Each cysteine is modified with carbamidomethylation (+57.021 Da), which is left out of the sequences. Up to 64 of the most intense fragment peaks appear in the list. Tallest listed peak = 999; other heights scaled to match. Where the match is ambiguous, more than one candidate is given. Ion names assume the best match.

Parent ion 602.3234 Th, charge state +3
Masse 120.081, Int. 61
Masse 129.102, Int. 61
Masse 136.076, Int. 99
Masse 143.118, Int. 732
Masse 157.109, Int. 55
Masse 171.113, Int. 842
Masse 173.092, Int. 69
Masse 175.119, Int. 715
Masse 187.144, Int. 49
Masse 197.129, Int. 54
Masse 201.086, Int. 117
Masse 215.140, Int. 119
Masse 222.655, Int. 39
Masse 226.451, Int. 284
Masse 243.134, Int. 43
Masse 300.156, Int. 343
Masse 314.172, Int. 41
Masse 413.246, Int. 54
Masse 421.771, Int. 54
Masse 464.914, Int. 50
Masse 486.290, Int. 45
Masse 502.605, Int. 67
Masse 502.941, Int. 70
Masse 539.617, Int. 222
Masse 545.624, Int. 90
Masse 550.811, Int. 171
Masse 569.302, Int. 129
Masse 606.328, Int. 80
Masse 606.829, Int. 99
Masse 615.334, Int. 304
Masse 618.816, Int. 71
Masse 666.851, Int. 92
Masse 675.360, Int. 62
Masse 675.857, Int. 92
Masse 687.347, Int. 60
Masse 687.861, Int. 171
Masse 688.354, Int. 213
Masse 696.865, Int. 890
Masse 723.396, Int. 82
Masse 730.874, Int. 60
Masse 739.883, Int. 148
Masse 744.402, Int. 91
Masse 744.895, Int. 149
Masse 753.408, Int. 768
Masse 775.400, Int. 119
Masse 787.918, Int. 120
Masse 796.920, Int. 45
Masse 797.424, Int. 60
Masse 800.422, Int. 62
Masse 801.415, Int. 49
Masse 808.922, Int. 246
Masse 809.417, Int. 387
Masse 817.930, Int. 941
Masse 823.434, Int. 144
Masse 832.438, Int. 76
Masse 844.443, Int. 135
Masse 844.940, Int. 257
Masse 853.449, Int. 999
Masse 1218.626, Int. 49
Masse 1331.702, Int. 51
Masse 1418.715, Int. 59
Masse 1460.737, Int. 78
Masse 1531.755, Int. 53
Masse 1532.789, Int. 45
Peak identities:
* 136.076 = immonium Y
* 143.118 = a2
* 157.109 = y1-H2O
* 171.113 = b2
* 173.092 = int(AE-CO)
* 175.119 = y1
* 201.086 = int(AE)
* 215.140 = int(EL-CO)
* 222.655 = y3^2
* 243.134 = int(EL)
* 300.156 = b3
* 314.172 = int(AEL)
* 421.771 = y6^2
* 486.290 = y7^2
* 502.605 = y11^3
* 502.941 = y11^3 iso1
* 545.624 = y12^3
* 550.811 = y8^2
* 569.302 = y13^3
* 606.328 = y9-H2O^2
* 606.829 = y9-H2O^2 iso1
* 615.334 = y9^2
* 687.861 = y10-H2O^2
* 688.354 = y10-NH3^2
* 696.865 = y10^2
* 744.402 = y11-H2O^2
* 744.895 = y11-NH3^2
* 753.408 = y11^2
* 808.922 = y12-H2O^2
* 809.417 = y12-NH3^2
* 817.930 = y12^2
* 844.443 = y13-H2O^2
* 844.940 = y13-NH3^2
* 853.449 = y13^2
Possible identities:
- VAELYEEELRELRR: 99%
Mods: none; Formula: C78H129N23O26; Calculated monoisotopic mass: 1803.9479 Da; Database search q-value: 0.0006; From protein: Desmin (DES, P17661); Location: 151-164; Neutral mass: 1803.948 Da

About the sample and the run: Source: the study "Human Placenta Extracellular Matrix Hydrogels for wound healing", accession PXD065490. Source organism: Homo sapiens. The study develops injectable hydrogels from decellularized human placental extracellular matrix, with and without tannic acid crosslinking, for wound healing. Proteomics was used to characterise the protein content of the decellularized placental matrix; the runs form no compared groups. Sample details: material: decellularized placental extracellular matrix. Peptides were produced with trypsin as the protease. Note that the instrument was Orbitrap Exploris 480.